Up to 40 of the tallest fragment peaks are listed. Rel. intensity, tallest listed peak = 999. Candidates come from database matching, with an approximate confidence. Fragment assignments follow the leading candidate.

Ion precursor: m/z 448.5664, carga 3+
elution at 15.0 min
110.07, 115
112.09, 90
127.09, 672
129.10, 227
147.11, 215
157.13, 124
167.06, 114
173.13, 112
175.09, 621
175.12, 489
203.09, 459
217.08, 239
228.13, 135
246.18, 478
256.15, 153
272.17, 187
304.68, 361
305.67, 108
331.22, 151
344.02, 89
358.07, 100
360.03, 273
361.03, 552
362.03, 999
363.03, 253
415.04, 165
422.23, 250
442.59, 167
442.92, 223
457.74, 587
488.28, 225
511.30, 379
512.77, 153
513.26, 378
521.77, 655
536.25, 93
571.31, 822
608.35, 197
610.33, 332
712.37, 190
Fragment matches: {"y(1) +R": 175.12, "y(2) +R": 331.22, "y(8)^2+": 422.23, "y(9)^2+ +A": 457.74, "y(10)^2+ +Q": 521.77, "y(11)^2+ +V": 571.31, "b(2) +AM": 203.09, "y(10)-H2O^2+": 512.77, "y(10)-NH3^2+": 513.26, "a(2)": 175.09, "R-NH3 immonium": 112.09}
Peptide call: AMVQAAAGSPERR - very strong
Modifications: none
Error: -0.1 ppm
Explained intensity: 38%
Backbone bonds with an ion: 6 of 12
Species: Frankia alni
Observed mass: 1342.677 Da

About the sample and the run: This one is from Frankia alni ACN14a. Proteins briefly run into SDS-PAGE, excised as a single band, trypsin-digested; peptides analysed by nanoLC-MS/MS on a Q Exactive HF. For digestion, trypsin was used.